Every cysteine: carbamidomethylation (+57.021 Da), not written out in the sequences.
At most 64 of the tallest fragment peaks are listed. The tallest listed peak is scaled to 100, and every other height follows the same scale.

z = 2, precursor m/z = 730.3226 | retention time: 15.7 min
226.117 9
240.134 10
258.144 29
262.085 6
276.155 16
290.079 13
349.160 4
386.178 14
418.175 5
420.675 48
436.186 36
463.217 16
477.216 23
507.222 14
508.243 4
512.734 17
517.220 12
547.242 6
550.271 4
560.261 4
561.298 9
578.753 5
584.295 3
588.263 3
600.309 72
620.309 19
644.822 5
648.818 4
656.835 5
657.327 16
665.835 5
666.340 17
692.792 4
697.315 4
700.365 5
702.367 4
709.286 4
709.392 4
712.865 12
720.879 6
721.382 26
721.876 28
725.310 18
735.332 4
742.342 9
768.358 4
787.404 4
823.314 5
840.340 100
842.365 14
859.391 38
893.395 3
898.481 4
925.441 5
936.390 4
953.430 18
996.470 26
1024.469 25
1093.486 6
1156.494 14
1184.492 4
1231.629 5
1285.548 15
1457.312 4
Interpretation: MNDRAHDLACEK 0.99
Molecular formula: C57H94N20O21S2
Error: -2.6 ppm
Explained intensity: 57%
Cleavages seen: 8 of 11
From protein: Calpain-like cysteine peptidase (LMXM_27_0490, E9AYV1)
Precursor neutral mass: 1458.631 Da
Order taken from the database: M1-D3, E11-K12
Matched peaks:
y2-H2O: 258.144
int. CE-CO: 262.085
y2: 276.155
int. CE: 290.079
int. NDR: 386.178
y3-H2O: 418.175
b7 2+: 420.675
y3: 436.186
y8-H2O 2+: 463.217
b8 2+: 477.216
y4: 507.222
b9 2+: 512.734
b4: 517.220
y9 2+: 550.271
a5: 560.261
b5: 588.263
y5: 620.309
a6: 697.315
b6: 725.310
y6: 735.332
b7-NH3: 823.314
b7: 840.340
b8-NH3: 936.390
b8: 953.430
a9: 996.470
b9: 1024.469
a10: 1156.494
b10: 1184.492

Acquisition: Source species: Leishmania mexicana MHOM/GT/2001/U1103. Experimental condition: strain: MHOM/GT/2001/U1103 Cas9 T7; material: flagellar skeletons (axonemes) of promastigotes; genotype: parental (Cas9 T7); extract: detergent- and salt-insoluble flagellar skeleton fraction. Protein digestion was performed with trypsin. Run on Q Exactive, fragmented with HCD.